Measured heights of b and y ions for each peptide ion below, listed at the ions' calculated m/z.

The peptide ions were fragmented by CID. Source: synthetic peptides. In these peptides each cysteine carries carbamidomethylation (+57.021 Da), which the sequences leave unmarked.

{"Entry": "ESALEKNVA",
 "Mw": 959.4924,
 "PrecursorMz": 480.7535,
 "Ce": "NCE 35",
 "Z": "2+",
 "mz_values": [189.123,217.082,288.119,303.166,337.198,372.716,386.695,401.203,416.232,431.261,436.230,530.246,560.304,658.341,673.388,744.425,772.384,871.452],
 "intensity_values": [27,27,41,14,27,54,41,108,54,176,1000,81,189,14,68,81,95,68],
 "assignment": ["y2","b2","b3","y3","y6++","y7++","b7++","b4","y8++","y4","b8++","b5","y5","b6","y6","y7","b7","b8"]}

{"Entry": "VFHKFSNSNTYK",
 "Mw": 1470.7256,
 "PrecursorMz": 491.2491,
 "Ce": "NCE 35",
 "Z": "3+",
 "mz_values": [247.144,373.703,384.203,474.240,525.267,544.772,581.786,612.299,613.302,663.317,686.836,726.342,813.374,960.442],
 "intensity_values": [70,10,30,20,20,70,20,30,1000,30,130,20,20,50],
 "assignment": ["b2","b6++","b3","b8++","y4","y9++","b10++","y5","y10++","b11++","y11++","y6","y7","y8"]}

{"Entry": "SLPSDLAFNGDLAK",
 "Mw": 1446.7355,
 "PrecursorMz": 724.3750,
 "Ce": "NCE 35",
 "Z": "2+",
 "mz_values": [503.282,613.319,617.325,624.317,684.356,764.394,831.425,835.431,948.515,1247.627,1301.637],
 "intensity_values": [10,20,20,1000,30,60,10,50,20,40,10],
 "assignment": ["y5","b6","y6","y12++","b7","y7","b8","y8","y9","y12","b13"]}

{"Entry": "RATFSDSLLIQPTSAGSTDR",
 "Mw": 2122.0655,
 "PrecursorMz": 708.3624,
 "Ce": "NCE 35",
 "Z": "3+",
 "mz_values": [290.146,391.194,397.686,439.722,446.212,478.226,496.264,510.241,535.247,552.806,563.294,566.783,606.284,616.835,623.325,665.362,678.321,679.867,693.316,715.886,723.383,759.402,765.353,780.897,794.364,794.920,823.431,824.413,866.947,878.437,891.417,917.471,948.471,983.989,991.521,1019.475,1104.605,1132.559,1232.663,1245.643],
 "intensity_values": [10,10,10,40,340,40,240,180,160,550,30,100,90,520,40,70,50,30,70,30,10,60,30,20,40,200,40,30,30,150,1000,60,30,10,410,290,150,40,180,10],
 "assignment": ["y2","y3","y8++","b8++","y9++","y4","b9++","y10++","y5","b10++","b5","y11++","y6","b11++","y12++","b12++","b6","y13++","y7","b13++","y14++","b14++","b7","y15++","y8","b15++","b16++","y16++","b17++","b8","y9","b18++","y18++","y19++","b9","y10","b10","y11","b11","y12"]}

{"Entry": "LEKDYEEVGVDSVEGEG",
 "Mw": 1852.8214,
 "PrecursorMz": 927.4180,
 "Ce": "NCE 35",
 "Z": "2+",
 "mz_values": [371.229,391.146,486.256,490.214,577.246,581.785,649.319,682.814,692.273,732.349,778.362,791.342,796.870,806.355,825.381,848.363,889.902,907.404,947.432,1006.473,1063.494,1076.474,1162.563,1205.517,1277.590,1364.622,1368.580,1463.690,1483.607,1592.733,1611.702,1649.754],
 "intensity_values": [20,60,30,30,60,30,70,100,180,20,230,60,100,30,50,660,180,260,200,1000,100,200,610,60,180,60,30,200,20,50,30,10],
 "assignment": ["b3","y4","b4","y5","y6","b10++","b5","b12++","y7","b13++","b6","y8","b14++","y15++","b15++","y9","b16++","b7","y10","b8","b9","y11","b10","y12","b11","b12","y13","b13","y14","b14","y15","b15"]}

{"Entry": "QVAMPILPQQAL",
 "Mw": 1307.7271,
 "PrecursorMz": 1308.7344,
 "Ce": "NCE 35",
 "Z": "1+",
 "mz_values": [556.309,669.393,753.433,850.486,879.530,978.544,1010.570,1081.607,1106.603,1177.640],
 "intensity_values": [1000,390,360,10,960,50,440,170,230,360],
 "assignment": ["y5","y6","b7","b8","y8","b9","y9","y10","b10","b11"]}

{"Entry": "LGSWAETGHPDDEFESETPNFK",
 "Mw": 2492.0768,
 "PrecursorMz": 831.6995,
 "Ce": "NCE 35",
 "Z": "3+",
 "mz_values": [258.145,294.181,408.224,444.224,470.220,476.225,505.277,515.261,549.759,576.259,606.325,614.280,633.773,644.304,671.794,698.294,729.307,735.367,745.352,771.828,777.833,802.373,822.399,846.363,874.874,879.866,925.397,939.432,944.387,951.442,989.919,994.911,1025.437,1098.510,1100.459,1118.477,1161.993,1190.504,1227.553,1266.539,1342.580,1395.581,1542.650,1554.659],
 "intensity_values": [20,10,20,30,10,10,190,40,40,20,270,20,30,30,10,90,20,240,30,110,300,20,400,30,220,170,340,120,170,200,550,130,1000,80,30,330,250,250,40,10,20,40,10,30],
 "assignment": ["b3","y2","y3","b4","b9++","y8++","y4","b5","y9++","b11++","y5","y10++","b12++","b6","y11++","b13++","y12++","y6","b7","b14++","y13++","b8","y7","y14++","y15++","b16++","y16++","b9","b17++","y8","y17++","b18++","y18++","y9","b20++","y19++","y20++","y21++","y10","b12","y11","b13","b14","y13"]}

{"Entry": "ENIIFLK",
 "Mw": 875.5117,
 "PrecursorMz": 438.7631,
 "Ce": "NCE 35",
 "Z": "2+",
 "mz_values": [147.113,244.093,260.197,260.678,317.220,357.177,374.242,407.265,470.261,520.349,617.329,633.433,730.413,747.476],
 "intensity_values": [120,330,210,70,10,450,30,800,320,1000,170,750,270,30],
 "assignment": ["y1","b2","y2","y4++","y5++","b3","y6++","y3","b4","y4","b5","y5","b6","y6"]}

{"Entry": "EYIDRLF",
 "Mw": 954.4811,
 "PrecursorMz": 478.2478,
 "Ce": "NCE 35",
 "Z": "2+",
 "mz_values": [166.086,275.653,279.170,293.113,332.195,395.708,406.197,413.727,435.271,550.298,663.382,677.325,790.409],
 "intensity_values": [828,17,207,103,379,34,52,121,328,1000,362,17,103],
 "assignment": ["y1","y4++","y2","b2","y5++","b6++","b3","y6++","y3","y4","y5","b5","b6"]}

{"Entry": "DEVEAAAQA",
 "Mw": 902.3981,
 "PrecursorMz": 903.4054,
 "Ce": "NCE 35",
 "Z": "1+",
 "mz_values": [344.145,360.188,431.225,544.225,560.267,615.262,659.336,686.299,788.378,814.358],
 "intensity_values": [20,20,20,70,30,390,20,1000,30,770],
 "assignment": ["b3","y4","y5","b5","y6","b6","y7","b7","y8","b8"]}